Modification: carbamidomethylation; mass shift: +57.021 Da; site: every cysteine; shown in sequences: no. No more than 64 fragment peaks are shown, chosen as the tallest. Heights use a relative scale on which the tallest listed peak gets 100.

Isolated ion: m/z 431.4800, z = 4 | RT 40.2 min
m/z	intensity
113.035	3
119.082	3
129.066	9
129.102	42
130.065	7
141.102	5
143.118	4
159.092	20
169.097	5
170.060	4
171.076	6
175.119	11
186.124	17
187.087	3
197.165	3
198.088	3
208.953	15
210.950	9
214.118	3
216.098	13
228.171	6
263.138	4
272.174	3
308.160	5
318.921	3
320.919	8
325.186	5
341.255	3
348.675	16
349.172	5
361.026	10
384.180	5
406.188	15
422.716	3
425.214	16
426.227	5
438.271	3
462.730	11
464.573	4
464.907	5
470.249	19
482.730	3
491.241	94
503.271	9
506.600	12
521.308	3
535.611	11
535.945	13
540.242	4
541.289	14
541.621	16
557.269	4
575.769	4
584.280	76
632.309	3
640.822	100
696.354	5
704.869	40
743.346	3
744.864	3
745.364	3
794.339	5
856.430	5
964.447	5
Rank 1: TNVKLWGIDRDSYR
Estimated probability: 99%
Share of listed intensity explained: 68%
Cleavages seen: 12 of 13
Protein: cAMP-dependent protein kinase type I-alpha regulatory subunit (PRKAR1A, P10644)
Position in protein: 219-232
Organism: Homo sapiens
Measured neutral mass: 1721.891 Da
Stretches of unproven order: S12-Y13
Assignments: 159.09 [imm. W] | 175.12 [y1] | 186.12 [int(NV-CO)] | 198.09 [b2-H2O] | 214.12 [int(NV)] | 216.10 [b2] | 228.17 [int(VK)] | 341.26 [int(VKL)] | 348.68 [y5^2] | 406.19 [y6^2] | 425.21 [y3] | 462.73 [y7^2] | 470.25 [y11^3] | 482.73 [y8-NH3^2] | 491.24 [y8^2] | 503.27 [y12^3] | 540.24 [y4] | 541.29 [y13^3] | 541.62 [y13^3 13C] | 575.77 [y9-NH3^2] | 584.28 [y9^2] | 632.31 [y10-NH3^2] | 640.82 [y10^2] | 704.87 [y11^2] | 794.34 [y6-NH3] | 964.45 [y8-NH3]

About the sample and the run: The biological material was derived from Homo sapiens. The proteins underwent trypsin digestion. Fragmented using HCD.